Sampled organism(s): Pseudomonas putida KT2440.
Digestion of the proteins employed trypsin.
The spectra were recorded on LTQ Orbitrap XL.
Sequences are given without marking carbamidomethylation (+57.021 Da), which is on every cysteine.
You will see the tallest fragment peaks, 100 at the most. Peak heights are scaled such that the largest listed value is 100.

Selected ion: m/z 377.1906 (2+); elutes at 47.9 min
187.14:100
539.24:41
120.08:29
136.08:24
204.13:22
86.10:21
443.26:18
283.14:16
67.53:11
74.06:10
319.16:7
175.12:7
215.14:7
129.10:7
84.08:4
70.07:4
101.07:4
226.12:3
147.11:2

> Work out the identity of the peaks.
mz,ion
187.14,a2
539.24,y5
136.08,imm(Y)
204.13,y2
86.10,imm(L/I)
74.06,a1
319.16,y3
215.14,b2
129.10,y1-H2O
84.08,imm(K-NH3)
147.11,y1

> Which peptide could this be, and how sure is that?
TLGYDGK, almost certain

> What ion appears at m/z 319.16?
Assignment for m/z 319.16: y3, i.e. the last 3 residues (DGK), charge 1+.